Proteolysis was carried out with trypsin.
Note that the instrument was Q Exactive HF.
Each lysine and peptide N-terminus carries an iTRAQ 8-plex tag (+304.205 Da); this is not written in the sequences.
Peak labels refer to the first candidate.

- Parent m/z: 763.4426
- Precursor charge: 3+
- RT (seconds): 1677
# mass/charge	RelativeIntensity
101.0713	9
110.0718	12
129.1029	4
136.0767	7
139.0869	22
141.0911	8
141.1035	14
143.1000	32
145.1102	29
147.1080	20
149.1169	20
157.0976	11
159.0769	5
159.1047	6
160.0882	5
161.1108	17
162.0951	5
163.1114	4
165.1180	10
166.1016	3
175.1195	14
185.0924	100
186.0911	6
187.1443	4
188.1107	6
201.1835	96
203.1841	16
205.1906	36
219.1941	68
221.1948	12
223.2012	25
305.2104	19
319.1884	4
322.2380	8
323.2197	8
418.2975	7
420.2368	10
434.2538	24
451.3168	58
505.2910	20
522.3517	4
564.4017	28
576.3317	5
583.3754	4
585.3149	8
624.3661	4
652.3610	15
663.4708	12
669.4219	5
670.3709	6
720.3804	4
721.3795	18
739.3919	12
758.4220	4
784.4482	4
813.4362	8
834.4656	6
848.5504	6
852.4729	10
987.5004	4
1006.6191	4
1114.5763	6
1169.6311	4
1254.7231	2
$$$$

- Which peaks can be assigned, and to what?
  451.32: y(1) +K; 564.40: y(2) +I; 663.47: y(3) +V; 848.55: y(5) +GQ; 1006.62: y(7) +GT; 420.24: b(1) +D; 576.33: b(2) +R; 1169.63: b(7); 585.31: b(7)²⁺; 670.37: b(9)²⁺ +LG; 813.44: b(12)²⁺ +TGQ; 101.07: immonium Q; 305.21: tag ion

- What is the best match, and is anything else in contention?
  DRPFTFTLGTGQVIK 99%

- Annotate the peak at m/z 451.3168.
  The signal at m/z 451.3168 is annotated y(1): the last residue (K), charge 1+.

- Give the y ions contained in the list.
  y1, y2, y3, y5 and y7.

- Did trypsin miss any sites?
  The peptide contains none.